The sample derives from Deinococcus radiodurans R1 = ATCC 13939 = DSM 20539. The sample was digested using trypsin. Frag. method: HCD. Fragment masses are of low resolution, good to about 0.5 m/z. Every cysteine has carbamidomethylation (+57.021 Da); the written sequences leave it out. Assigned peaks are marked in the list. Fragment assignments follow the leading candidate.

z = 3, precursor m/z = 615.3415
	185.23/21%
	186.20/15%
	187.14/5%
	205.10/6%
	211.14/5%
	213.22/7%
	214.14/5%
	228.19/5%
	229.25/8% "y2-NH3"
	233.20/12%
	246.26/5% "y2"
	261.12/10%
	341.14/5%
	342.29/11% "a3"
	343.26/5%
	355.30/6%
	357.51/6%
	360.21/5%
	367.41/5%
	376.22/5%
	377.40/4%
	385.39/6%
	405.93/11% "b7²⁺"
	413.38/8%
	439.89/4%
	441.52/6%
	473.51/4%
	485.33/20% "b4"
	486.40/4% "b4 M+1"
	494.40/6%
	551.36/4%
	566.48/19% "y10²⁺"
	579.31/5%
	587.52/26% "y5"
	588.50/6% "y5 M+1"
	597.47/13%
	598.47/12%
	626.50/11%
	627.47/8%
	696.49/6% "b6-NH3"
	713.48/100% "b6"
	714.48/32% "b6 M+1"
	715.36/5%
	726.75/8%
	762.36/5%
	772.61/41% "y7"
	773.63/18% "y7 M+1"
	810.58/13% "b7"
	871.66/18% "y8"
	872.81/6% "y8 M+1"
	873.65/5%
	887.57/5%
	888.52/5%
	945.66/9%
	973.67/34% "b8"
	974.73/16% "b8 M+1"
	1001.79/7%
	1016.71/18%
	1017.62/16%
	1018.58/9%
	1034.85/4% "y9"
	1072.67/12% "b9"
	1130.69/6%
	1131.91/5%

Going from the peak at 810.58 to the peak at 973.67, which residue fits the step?
The distance between the peaks is 163.09, which fits the residue mass of tyrosine (Y), 163.06.

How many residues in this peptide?
Residues: 16.

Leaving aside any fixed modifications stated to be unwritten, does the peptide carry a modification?
None to report.

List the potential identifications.
RVNDLDPYVGKPLMVK - very high